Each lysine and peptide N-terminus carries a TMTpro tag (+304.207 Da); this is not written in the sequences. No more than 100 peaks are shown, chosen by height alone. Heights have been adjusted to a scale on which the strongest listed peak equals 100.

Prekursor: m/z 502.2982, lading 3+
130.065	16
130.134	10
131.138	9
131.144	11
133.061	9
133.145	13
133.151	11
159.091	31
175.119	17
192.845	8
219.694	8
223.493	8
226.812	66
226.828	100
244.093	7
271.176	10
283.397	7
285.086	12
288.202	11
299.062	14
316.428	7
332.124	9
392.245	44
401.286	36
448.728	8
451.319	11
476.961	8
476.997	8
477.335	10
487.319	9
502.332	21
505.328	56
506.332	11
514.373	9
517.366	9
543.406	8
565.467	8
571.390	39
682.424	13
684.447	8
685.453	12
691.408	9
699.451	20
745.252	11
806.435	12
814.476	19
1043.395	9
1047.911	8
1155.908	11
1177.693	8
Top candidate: SLWDQGIILR [firm]
Formula: C63[13C]7H114N16[15N]2O18
Calculated monoisotopic mass: 1503.8734 Da
Matched intensity: 51%
Cleavages seen: 9 of 9
What each peak is:
130.134 → tag reporter
131.138 → tag reporter
131.144 → tag reporter
133.145 → tag reporter
133.151 → tag reporter
159.091 → immonium W
175.119 → y1
244.093 → internal DQ
271.176 → y2-NH3
288.202 → y2
392.245 → b1
401.286 → y3
477.335 → a2
487.319 → b2-H2O
505.328 → b2
506.332 → b2 M+1
514.373 → y4
571.390 → y5
682.424 → y6-NH3
691.408 → b3
699.451 → y6
806.435 → b4
814.476 → y7

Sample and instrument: Protease used: trypsin. Mass spectrometer used: Orbitrap Fusion Lumos.